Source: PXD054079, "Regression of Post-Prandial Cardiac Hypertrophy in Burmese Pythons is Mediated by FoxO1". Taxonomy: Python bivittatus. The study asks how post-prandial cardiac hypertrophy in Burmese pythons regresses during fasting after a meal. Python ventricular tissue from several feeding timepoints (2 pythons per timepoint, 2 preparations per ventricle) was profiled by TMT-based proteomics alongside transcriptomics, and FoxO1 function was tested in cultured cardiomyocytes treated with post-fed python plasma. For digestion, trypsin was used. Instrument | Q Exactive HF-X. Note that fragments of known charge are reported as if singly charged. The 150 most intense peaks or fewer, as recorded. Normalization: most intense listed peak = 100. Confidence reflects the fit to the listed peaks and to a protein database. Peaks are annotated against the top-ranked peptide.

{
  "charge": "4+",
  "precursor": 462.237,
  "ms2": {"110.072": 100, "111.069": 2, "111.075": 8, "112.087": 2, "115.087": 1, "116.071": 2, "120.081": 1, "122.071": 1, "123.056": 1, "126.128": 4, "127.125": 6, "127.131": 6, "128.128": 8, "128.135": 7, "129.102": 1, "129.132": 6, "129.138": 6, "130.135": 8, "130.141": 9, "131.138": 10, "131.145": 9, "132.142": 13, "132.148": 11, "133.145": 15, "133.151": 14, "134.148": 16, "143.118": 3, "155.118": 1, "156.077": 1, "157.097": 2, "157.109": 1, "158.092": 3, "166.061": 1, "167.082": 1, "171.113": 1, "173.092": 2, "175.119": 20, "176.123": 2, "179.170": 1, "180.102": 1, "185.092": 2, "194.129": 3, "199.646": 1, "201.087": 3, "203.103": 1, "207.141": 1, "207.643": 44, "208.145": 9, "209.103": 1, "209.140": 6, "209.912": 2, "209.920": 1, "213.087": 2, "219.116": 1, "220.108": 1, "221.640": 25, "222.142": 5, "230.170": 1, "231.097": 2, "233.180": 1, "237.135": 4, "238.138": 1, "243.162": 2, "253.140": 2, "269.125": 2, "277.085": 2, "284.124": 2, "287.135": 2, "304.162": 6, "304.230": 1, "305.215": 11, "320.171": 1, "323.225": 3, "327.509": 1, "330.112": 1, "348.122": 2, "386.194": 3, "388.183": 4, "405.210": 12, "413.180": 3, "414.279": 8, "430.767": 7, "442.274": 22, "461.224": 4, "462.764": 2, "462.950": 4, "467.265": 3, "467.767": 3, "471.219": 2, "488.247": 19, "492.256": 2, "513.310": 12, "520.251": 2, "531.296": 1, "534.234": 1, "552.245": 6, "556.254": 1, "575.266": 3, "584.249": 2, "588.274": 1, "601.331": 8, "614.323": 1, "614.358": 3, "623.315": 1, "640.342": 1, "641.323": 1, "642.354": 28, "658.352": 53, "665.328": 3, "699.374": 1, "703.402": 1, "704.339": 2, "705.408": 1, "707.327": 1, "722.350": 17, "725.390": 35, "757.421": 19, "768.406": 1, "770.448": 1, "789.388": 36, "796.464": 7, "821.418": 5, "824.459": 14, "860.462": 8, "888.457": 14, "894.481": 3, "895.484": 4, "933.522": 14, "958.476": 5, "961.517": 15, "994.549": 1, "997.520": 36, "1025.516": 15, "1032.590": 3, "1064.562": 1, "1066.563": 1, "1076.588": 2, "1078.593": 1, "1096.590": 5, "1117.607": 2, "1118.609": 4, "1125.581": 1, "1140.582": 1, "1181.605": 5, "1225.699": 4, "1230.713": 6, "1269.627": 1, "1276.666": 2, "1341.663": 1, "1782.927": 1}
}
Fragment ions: 175.119 [y1], 304.162 [y2], 405.210 [y3], 552.245 [y4], 665.328 [y5], 722.350 [y6], 821.418 [y7], 958.476 [y8], 442.274 [b1], 221.640 [b1^2+], 513.310 [b2], 642.354 [b3], 789.388 [b4], 888.457 [b5], 1025.516 [b6], 1181.605 [b8], 157.109 [y1-18], 158.092 [y1-17], 287.135 [y2-17], 388.183 [y3-17], 488.247 [y4-64], 534.234 [y4-18], 601.331 [y5-64], 658.352 [y6-64], 704.339 [y6-18], 757.421 [y7-64], 894.481 [y8-64], 1140.582 [y10-64], 1269.627 [y11-64], 725.390 [b4-64], 386.194 [b4-18^2+], 824.459 [b5-64], 961.517 [b6-64], 1117.607 [b8-64], 414.279 [a1], 614.358 [a3], 860.462 [a5], 997.520 [a6], 129.102 [int. VG-28], 143.118 [int. GL-28], 157.097 [int. VG], 171.113 [int. GL], 173.092 [int. AE-28], 201.087 [int. AE], 203.103 [int. TE-28], 209.140 [int. VH-28], 213.087 [int. TE-18], 231.097 [int. TE], 237.135 [int. VH], 277.085 [int. EM(+15.99)], 330.112 [int. AEM(+15.99)-18], 348.122 [int. AEM(+15.99)], 110.072 [imm. H], 112.087 [imm. R-17], 305.215 [cleaved tag], 126.128 [reporter ion], 127.125 [reporter ion], 127.131 [reporter ion], 128.128 [reporter ion], 128.135 [reporter ion], 129.132 [reporter ion], 129.138 [reporter ion], 130.135 [reporter ion], 130.141 [reporter ion], 131.138 [reporter ion], 131.145 [reporter ion], 132.142 [reporter ion], 132.148 [reporter ion], 133.145 [reporter ion], 133.151 [reporter ion], 134.148 [reporter ion], 111.075 [imm. H isotope], 176.123 [y1 isotope], 222.142 [b1^2+ isotope], 238.138 [int. VH isotope]
ID: (+304.21)-HAEM(+15.99)VHVGLM(+15.99)TER (0.99)
PTMs: a TMTpro tag on the N-terminus, oxidation on M4 and oxidation on M10
Monoisotopic mass: 1844.9198 Da
Explained intensity: 79%
Backbone bonds with an ion: 12 of 12
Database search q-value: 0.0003
Source protein: Adenylyl cyclase-associated protein (CAP1, A0A9F2QYB0)
Protein's organism: Python bivittatus
Neutral mass: 1844.919 Da
Order not shown by the fragments: none